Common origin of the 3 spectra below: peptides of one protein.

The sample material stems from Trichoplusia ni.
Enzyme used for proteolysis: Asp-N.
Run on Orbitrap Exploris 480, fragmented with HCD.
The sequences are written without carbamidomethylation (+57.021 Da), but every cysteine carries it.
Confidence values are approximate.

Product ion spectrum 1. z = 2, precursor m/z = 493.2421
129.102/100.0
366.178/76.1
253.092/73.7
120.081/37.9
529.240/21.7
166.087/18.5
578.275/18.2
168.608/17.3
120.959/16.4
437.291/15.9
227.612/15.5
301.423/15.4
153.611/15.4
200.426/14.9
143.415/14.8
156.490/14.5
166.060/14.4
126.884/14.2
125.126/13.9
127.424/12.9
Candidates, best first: {"DHLYYKF": "98%"}
What each peak is: immonium F at 120.081, y1 at 166.087, b2 at 253.092, b3 at 366.178, b4 at 529.240

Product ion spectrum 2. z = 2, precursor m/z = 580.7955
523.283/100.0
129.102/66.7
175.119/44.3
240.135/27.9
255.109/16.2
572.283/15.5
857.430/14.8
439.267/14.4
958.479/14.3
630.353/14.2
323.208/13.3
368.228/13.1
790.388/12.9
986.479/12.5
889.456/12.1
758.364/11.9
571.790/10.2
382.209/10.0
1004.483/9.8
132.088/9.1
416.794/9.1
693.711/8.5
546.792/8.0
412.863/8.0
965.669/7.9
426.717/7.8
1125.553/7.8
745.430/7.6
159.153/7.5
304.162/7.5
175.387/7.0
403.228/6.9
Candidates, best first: {"DRVCQVVER": "99%"}
What each peak is: y1 at 175.119, b2-NH3 at 255.109, y2 at 304.162, y3 at 403.228, y8²⁺ at 523.283, parent-H2O²⁺ at 571.790, parent-NH3²⁺ at 572.283, y5 at 630.353, b6 at 758.364, y6 at 790.388, b7 at 857.430, y7 at 889.456, a8 at 958.479, b8 at 986.479

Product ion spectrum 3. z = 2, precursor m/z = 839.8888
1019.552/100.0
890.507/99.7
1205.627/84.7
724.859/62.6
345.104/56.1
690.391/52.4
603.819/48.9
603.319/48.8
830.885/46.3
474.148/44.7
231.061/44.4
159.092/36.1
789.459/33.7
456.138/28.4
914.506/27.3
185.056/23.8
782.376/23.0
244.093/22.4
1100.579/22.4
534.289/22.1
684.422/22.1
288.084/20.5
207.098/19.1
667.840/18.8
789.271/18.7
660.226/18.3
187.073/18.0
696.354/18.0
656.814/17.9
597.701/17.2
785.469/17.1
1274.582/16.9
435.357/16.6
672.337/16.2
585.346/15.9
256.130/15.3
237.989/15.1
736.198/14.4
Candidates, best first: {"DDGGEWETVRKGAATS": "99%"}
What each peak is: immonium W at 159.092, int GE at 187.073, y2 at 207.098, b2 at 231.061, int GGE at 244.093, b3 at 288.084, b4 at 345.104, b5-H2O at 456.138, b5 at 474.148, y6 at 534.289, y11²⁺ at 603.319, y11²⁺ iso1 at 603.819, b6 at 660.226, y12²⁺ at 667.840, y7 at 690.391, y13²⁺ at 696.354, y14²⁺ at 724.859, y15²⁺ at 782.376, b7 at 789.271, y8 at 789.459, parent-H2O²⁺ at 830.885, y9 at 890.507, y10 at 1019.552, y11 at 1205.627

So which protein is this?
Eukaryotic translation initiation factor 3 subunit C (LOC113503061, A0A7E5WK01).

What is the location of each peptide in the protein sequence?
DDGGEWETVRKGAATS (276-291), DRVCQVVER (461-469), DHLYYKF (485-491).

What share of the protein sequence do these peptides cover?
Coverage by residue: 32 of 884 (4%).